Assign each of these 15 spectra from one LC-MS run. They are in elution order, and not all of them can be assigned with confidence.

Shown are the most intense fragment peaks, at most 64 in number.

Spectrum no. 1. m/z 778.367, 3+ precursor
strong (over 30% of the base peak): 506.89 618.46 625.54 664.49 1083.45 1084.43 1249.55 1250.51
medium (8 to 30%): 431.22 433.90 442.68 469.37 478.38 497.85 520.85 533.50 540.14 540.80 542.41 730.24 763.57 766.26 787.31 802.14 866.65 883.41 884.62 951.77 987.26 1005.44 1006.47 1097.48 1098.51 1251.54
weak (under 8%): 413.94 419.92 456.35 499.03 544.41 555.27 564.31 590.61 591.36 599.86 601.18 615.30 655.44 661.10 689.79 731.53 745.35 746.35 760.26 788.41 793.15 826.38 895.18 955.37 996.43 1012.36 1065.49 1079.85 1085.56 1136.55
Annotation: none
Match: no peptide assigned

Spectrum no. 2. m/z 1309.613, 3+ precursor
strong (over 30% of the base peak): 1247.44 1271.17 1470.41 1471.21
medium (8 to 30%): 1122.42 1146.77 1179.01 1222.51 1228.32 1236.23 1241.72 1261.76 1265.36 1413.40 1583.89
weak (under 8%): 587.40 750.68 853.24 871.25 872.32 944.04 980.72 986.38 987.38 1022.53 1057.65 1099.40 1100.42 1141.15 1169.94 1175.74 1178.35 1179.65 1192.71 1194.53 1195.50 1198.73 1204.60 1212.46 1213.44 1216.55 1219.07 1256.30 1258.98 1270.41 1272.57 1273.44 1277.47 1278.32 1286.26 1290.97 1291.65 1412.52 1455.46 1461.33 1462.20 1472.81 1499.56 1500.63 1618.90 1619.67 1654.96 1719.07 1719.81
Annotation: y11 at 986.38, y24++ at 1271.17, b1 at 587.40, b9 at 1500.63, b13++ at 1022.53, b15++ at 1122.42, b16++ at 1179.01, b17++ at 1236.23, b20++ at 1413.40, b21++ at 1470.41, b23++ at 1583.89, b25++ at 1654.96, b26+++ at 1146.77, b29+++ at 1228.32, b30+++ at 1247.44, y13-H2O at 1212.46, b30-NH3+++ or b30-H2O+++ at 1241.72, b31-NH3+++ or b31-H2O+++ at 1265.36, y11 M+1 at 987.38
Match: [TMT6plex]-K[TMT6plex]APEDQEEDEEERAELNQPEDPEAAESSAGAP via the M+1 peak
Estimated confidence: 90%
Alternatives: [TMT6plex]-K[TMT6plex]APEDQEEDEEERAELN[Deamidated]QPEDPEAAESSAGAP - 5%
Either deamidation, or the instrument picked a heavier isotope.

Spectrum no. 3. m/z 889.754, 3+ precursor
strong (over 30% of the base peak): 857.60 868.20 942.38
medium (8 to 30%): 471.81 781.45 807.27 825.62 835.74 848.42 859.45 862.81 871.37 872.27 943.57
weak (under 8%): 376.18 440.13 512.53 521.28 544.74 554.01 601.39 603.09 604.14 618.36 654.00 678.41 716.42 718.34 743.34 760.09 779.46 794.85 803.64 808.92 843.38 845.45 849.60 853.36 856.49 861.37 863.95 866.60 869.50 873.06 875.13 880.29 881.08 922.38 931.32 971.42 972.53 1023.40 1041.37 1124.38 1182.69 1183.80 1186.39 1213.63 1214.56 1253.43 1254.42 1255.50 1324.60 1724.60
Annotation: y3 at 440.13, y4 at 603.09, y5 at 716.42, y6 at 845.45, y7 at 942.38, y8 at 1041.37, y8++ at 521.28, y10 at 1213.63, b4 at 678.41, b5 at 807.27, b6 at 922.38, b8 at 1124.38, b9 at 1253.43, b10 at 1324.60, b14 at 1724.60, b14++ at 862.81, b19++ at 1182.69, b11-H2O++ at 718.34, y7++ or y12+++ at 471.81, y7 M+1 at 943.57, y10 M+1 at 1214.56, b9 M+1 at 1254.42
Match: [TMT6plex]-ISTM[Oxidation]EDTTEAEGDVPELYHQR via the M+1 peak
Estimated confidence: 99%
Alternatives: n/a

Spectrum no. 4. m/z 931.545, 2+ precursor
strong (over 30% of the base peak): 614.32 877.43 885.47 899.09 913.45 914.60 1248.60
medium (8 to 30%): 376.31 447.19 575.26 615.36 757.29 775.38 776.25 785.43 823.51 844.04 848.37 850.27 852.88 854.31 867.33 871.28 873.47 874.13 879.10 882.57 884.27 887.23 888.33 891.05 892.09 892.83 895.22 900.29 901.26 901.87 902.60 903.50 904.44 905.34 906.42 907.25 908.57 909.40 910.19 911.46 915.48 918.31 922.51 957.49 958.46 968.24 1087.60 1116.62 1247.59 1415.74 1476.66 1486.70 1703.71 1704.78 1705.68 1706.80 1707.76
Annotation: y1 at 376.31, y2 at 447.19, y3 at 575.26, y5 at 775.38, y6 at 904.44, y9 at 1247.59, b3 at 614.32, b6 at 957.49, b6 M+1 at 958.46
Match: [TMT6plex]-RLDTLEETVQAK[TMT6plex] via the M+1 peak
Estimated confidence: 70%
Alternatives: n/a

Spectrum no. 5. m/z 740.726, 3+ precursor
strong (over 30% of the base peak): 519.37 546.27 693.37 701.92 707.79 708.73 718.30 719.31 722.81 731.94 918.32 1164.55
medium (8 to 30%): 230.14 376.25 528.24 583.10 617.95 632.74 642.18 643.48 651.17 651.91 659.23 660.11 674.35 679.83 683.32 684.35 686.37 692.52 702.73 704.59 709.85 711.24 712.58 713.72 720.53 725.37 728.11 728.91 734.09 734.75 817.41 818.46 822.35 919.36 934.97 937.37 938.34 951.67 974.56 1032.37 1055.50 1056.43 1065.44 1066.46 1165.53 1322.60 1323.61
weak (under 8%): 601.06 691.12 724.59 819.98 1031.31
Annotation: y6 at 718.30, y7 at 817.41, y8 at 918.32, y9 at 1055.50, y9++ at 528.24, b4 at 659.23, b5 at 822.35, b6 at 937.37, b7 at 1065.44, b8 at 1164.55, b9++ at 651.17, b10++ at 701.92, b15++ at 974.56, y9-H2O++ at 519.37, y11-H2O++ at 632.74, y7 M+1 at 818.46, b6 M+1 at 938.34, y9 M+1 at 1056.43, b7 M+1 at 1066.46, b8 M+1 at 1165.53
Match: [TMT6plex]-IQSTYDQVHTVPSYVPR via the M+1 peak
Estimated confidence: 99%
Alternatives: n/a

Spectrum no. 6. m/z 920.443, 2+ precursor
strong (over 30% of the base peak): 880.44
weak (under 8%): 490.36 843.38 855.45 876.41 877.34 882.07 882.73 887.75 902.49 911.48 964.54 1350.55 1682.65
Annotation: b5 at 843.38, y11-H2O at 1350.55
Match: [TMT6plex]-LQ[Deamidated]ELEGTYEENER
Estimated confidence: 55%
Alternatives: n/a

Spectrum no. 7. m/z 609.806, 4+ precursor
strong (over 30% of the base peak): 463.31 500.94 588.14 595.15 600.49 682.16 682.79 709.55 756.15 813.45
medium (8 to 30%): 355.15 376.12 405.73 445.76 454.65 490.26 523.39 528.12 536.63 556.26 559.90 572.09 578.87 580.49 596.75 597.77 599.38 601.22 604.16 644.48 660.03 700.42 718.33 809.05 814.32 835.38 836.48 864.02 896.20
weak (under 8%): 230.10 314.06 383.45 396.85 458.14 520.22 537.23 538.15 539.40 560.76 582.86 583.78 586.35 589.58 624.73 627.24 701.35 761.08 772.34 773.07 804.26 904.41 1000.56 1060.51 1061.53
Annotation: y1 at 376.12, y2 at 490.26, y3 at 627.24, y3++ at 314.06, y6 at 1000.56, y6++ at 500.94, y9++ at 682.79, y11++ at 813.45, y12++ at 864.02, y14+++ at 660.03, b2 at 458.14, b3 at 595.15, b4++ at 355.15, b5++ at 405.73, b6++ at 463.31, b10++ at 718.33, y11-H2O++ at 804.26, b8-H2O++ at 601.22, b7++ or y11-H2O+++ at 536.63, y4 or y10++ at 756.15
Match: [TMT6plex]-LDHNTDFFSEPFEHNK[TMT6plex] via the M+1 peak
Estimated confidence: 99%
Alternatives: n/a

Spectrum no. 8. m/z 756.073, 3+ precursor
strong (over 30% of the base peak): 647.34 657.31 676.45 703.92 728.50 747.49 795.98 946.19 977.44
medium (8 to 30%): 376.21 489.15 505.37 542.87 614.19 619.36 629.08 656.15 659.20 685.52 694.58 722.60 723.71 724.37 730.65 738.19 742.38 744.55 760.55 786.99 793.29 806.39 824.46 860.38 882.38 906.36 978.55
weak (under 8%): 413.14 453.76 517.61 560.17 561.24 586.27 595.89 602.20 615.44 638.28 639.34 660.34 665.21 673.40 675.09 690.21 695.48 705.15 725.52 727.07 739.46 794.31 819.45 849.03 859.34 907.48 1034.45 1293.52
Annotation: y1 at 376.21, y2 at 505.37, y3 at 619.36, y4 at 676.45, y5 at 747.49, y6 at 860.38, b5 at 665.21, b7 at 793.29, b8 at 906.36, b9 at 977.44, b10 at 1034.45, b11++ at 561.24, b13 at 1293.52, b13++ at 647.34, b14++ at 703.92, b15++ at 760.55, b16++ at 795.98, b17++ at 824.46, b19++ at 946.19, y3-NH3 at 602.20, y4-NH3 at 659.20, y13-H2O++ at 728.50, b3-H2O at 413.14, b13-H2O++ at 638.28, b16-H2O++ at 786.99, y4-NH3 M+1 at 660.34, b7 M+1 at 794.31, b8 M+1 at 907.48, b9 M+1 at 978.55
Match: [TMT6plex]-SGGYAGALAGSDGLLAGNEK[TMT6plex]
Estimated confidence: 99%
Alternatives: n/a

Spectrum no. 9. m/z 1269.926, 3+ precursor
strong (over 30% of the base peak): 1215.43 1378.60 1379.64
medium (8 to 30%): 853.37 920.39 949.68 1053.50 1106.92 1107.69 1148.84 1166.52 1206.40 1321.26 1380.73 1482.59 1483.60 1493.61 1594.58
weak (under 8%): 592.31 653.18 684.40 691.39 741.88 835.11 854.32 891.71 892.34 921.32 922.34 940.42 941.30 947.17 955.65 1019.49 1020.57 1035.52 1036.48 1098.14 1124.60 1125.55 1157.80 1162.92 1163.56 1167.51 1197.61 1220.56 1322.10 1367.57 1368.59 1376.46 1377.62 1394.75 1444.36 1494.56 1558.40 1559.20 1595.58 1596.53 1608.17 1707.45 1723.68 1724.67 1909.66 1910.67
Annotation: y3 at 592.31, y4 at 691.39, y6 at 920.39, y7 at 1019.49, y8 at 1166.52, y10 at 1378.60, y11 at 1493.61, y12 at 1594.58, y13 at 1723.68, y14 at 1909.66, y19++ at 1162.92, y20++ at 1220.56, y23++ at 1377.62, b5 at 653.18, b7 at 853.37, b8 at 940.42, b9 at 1053.50, b10 at 1124.60, b12 at 1367.57, b12++ at 684.40, b13 at 1482.59, b13++ at 741.88, b18++ at 949.68, b20++ at 1106.92, b22++ at 1215.43, b24++ at 1321.26, b25++ at 1394.75, b29++ at 1608.17, y23-H2O++ at 1368.59, b9-H2O at 1035.52, b21-H2O++ or b21-NH3++ at 1148.84, b22-NH3++ or b22-H2O++ at 1206.40, b7 M+1 at 854.32, y6 M+1 at 921.32, b8 M+1 at 941.30, y7 M+1 at 1020.57, b9-H2O M+1 at 1036.48, b10 M+1 at 1125.55, y8 M+1 at 1167.51, y10 M+1 at 1379.64, b13 M+1 at 1483.60, y11 M+1 at 1494.56, y12 M+1 at 1595.58, y13 M+1 at 1724.67, y14 M+1 at 1910.67
Match: [TMT6plex]-ASAGHTVSIAQDDGGADDWETDPDFVNDVSEK[TMT6plex] via the M+1 peak
Estimated confidence: 99%
Alternatives: n/a

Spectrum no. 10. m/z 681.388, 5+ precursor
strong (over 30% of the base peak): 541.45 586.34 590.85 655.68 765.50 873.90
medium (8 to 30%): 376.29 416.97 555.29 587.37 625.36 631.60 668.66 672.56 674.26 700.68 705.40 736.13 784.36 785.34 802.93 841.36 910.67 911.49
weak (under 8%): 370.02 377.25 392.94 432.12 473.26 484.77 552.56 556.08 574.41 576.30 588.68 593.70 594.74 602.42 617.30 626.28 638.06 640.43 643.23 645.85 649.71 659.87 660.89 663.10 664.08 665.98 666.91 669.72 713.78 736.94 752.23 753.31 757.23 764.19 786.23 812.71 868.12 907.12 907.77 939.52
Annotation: y1 at 376.29, y13+++ at 631.60, y14+++ at 674.26, y15+++ at 736.13, y16+++ at 765.50, y17+++ at 802.93, y18+++ at 841.36, y19+++ at 873.90, b3 at 473.26, b4 at 586.34, b6 at 784.36, y9++ or y13-H2O+++ at 625.36, b4 M+1 at 587.37, b6 M+1 at 785.34
Match: [TMT6plex]-VSGLPTPDLSWQLDGK[TMT6plex]PIRPDSAHK[TMT6plex] via the M+1 peak
Estimated confidence: 98%
Alternatives: n/a

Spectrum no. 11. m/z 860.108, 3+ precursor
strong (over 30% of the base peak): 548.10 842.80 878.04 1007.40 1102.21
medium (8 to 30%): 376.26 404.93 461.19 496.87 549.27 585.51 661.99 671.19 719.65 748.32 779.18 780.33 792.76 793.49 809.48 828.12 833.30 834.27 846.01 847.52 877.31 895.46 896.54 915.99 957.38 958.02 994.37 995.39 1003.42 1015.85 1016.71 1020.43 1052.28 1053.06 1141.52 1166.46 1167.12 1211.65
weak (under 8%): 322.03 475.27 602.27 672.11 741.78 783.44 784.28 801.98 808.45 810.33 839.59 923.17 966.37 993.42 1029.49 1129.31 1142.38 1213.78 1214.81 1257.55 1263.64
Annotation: y2 at 322.03, y4 at 548.10, y6 at 748.32, y7 at 895.46, y8 at 994.37, y9 at 1141.52, b4 at 671.19, b5 at 808.45, b5++ at 404.93, b6++ at 461.19, b7++ at 496.87, b10++ at 661.99, b11++ at 719.65, b12++ at 792.76, b13++ at 842.80, b14++ at 915.99, b15++ at 966.37, b16++ at 1015.85, b18++ at 1129.31, b13-H2O++ at 833.30, b15-H2O++ at 957.38, a5 at 780.33, b16-H2O++ or b16-NH3++ at 1007.40, y4 M+1 at 549.27, b4 M+1 at 672.11, y8 M+1 at 995.39, y9 M+1 at 1142.38
Match: [TMT6plex]-AELQHIATNDN[Deamidated]FVFTVPEFR
Estimated confidence: 60%
Alternatives: [TMT6plex]-AELQHIATN[Deamidated]DNFVFTVPEFR - 35%
Localization is not certain.

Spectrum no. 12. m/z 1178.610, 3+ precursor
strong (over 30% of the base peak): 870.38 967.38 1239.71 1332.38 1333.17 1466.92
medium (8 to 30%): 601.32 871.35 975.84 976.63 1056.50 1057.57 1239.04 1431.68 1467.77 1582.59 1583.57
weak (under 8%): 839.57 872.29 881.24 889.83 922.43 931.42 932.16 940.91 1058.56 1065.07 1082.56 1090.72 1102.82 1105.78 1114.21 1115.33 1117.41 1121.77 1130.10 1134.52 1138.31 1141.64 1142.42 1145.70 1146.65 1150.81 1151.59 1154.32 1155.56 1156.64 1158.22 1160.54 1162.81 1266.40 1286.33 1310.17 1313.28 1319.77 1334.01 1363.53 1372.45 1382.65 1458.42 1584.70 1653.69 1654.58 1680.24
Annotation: y5 at 601.32, y8 at 870.38, y9 at 1056.50, y10 at 1155.56, y14 at 1582.59, y15 at 1653.69, y30++ at 1583.57, b11 at 1319.77, b15++ at 889.83, b17++ at 975.84, b22++ at 1239.04, b23++ at 1332.38, b25++ at 1431.68, b26++ at 1466.92, b17-H2O++ or b17-NH3++ at 967.38, y8 M+1 at 871.35, y9 M+1 at 1057.57, y10 M+1 at 1156.64, y15 M+1 at 1654.58
Match: [TMT6plex]-HSAPSLLEAALTQETTAPDSQVWPTAPDITR via the M+1 peak
Estimated confidence: 90%
Alternatives: n/a

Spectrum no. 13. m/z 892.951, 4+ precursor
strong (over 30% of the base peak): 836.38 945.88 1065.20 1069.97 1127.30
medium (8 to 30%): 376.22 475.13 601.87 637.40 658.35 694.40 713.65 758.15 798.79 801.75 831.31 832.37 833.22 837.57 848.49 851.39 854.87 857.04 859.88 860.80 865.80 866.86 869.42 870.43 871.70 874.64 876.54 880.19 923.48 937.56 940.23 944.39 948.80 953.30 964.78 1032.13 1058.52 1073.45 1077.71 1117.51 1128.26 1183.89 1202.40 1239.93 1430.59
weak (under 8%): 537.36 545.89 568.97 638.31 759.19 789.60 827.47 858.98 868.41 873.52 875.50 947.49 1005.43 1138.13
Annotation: y1 at 376.22, y2 at 475.13, y5++ at 545.89, y10++ at 871.70, y14++ at 1069.97, y14+++ at 713.65, y15++ at 1127.30, y16++ at 1183.89, y16+++ at 789.60, b7 at 944.39, b8 at 1073.45, b9 at 1202.40, b11 at 1430.59, b6-H2O or b14-H2O++ at 869.42
Match: [TMT6plex]-EGNEVEGEELDPLDAYMEEVK[TMT6plex]EEVK[TMT6plex] via the M+1 peak
Estimated confidence: 99%
Alternatives: n/a

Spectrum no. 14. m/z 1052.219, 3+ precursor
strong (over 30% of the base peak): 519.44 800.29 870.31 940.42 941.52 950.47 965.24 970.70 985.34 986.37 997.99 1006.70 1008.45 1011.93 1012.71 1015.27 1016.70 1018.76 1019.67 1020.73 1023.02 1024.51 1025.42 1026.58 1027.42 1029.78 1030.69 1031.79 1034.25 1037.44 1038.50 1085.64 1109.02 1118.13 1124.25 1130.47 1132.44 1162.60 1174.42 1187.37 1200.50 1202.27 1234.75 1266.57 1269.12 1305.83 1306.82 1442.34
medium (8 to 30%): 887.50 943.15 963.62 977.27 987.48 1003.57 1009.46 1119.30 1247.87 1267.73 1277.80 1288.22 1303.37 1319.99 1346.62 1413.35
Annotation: y9 at 940.42, y10 at 1037.44, y11 at 1174.42, y13 at 1346.62, y22++ at 1200.50, y26++ at 1413.35, b6 at 870.31, b7 at 985.34, b10 at 1266.57, b22++ at 1277.80, b7 M+1 at 986.37, y10 M+1 at 1038.50, b10 M+1 at 1267.73
Match: [TMT6plex]-VTLPDDDPIAWLELGDHPPGSVLSQPR via the M+1 peak
Estimated confidence: 90%
Alternatives: n/a

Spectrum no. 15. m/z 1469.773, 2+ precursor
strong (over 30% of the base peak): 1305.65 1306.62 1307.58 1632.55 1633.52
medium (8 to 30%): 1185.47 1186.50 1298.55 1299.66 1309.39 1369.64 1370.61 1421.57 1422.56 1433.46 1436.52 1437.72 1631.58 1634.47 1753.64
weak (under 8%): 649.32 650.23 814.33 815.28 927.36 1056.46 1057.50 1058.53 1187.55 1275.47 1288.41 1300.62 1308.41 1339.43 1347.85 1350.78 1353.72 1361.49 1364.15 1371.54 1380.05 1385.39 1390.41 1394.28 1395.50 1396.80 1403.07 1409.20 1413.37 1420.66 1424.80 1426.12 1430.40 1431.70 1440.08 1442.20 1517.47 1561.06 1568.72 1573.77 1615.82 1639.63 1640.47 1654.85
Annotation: y5 at 649.32, y11 at 1305.65, y12 at 1420.66, b6 at 814.33, b7 at 927.36, b8 at 1056.46, b9 at 1185.47, b10 at 1298.55, b11 at 1369.64, b13 at 1631.58, y5 M+1 at 650.23
Match: [TMT6plex]-AANQAELEEIAFDPSLVFIPTEFR via the M+2 peak
Estimated confidence: 75%
Alternatives: [TMT6plex]-AAN[Deamidated]QAELEEIAFDPSLVFIPTEFR via the M+1 peak - 5%
Either deamidation, or the instrument picked a heavier isotope.

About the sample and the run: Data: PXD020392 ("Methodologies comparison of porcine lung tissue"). The biological material was derived from Sus scrofa domesticus. The protein sample was treated with trypsin for digestion. Instrument: Orbitrap Fusion Lumos (fragmentation by CID). Fragment tolerance: 0.5 m/z.